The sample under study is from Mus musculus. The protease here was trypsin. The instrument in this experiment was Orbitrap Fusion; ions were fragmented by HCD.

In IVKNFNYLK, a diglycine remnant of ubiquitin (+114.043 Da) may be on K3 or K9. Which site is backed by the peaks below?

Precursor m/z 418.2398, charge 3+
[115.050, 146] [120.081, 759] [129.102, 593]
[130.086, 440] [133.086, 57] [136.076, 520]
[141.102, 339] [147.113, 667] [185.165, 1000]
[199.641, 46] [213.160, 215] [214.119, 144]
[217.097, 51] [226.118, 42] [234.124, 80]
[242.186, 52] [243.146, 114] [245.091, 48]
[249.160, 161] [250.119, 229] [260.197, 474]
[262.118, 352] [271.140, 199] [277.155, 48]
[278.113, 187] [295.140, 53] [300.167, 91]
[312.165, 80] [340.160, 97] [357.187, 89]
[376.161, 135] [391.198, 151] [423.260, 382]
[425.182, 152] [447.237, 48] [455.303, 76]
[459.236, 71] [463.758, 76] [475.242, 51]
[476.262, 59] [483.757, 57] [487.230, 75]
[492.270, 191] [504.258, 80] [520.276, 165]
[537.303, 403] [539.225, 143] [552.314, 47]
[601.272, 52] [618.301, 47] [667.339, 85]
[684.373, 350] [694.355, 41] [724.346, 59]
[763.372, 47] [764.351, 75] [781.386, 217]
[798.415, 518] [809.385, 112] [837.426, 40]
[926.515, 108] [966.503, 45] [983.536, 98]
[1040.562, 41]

The modification sits at K3, so the peptide is IVK[GG]NFNYLK. The ion evidence from y(1) at 147.113, y(2) at 260.197 and y(3) at 423.260 matches a modified K3 and not a modification on K9.

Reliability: 0.99
Peaks accounted for: 120.081: imm. F; 129.102: y(1)-H2O; 130.086: y(1)-NH3; 136.076: imm. Y; 147.113: y(1); 185.165: a(2); 213.160: b(2); 234.124: int(NF-CO); 242.186: y(2)-H2O; 249.160: int(YL-CO); 250.119: int(NY-CO); 260.197: y(2); 262.118: int(NF); 277.155: int(YL); 278.113: int(NY); 357.187: int(K[GG]N); 376.161: int(NFN); 391.198: y(6)-NH3++; 423.260: y(3); 425.182: int(FNY); 504.258: int(K[GG]NF); 520.276: y(4)-NH3; 537.303: y(4); 539.225: int(NFNY); 552.314: b(4)-NH3; 618.301: int(K[GG]NFN); 667.339: y(5)-NH3; 684.373: y(5); 781.386: y(6)-NH3; 798.415: y(6); 1040.562: y(7)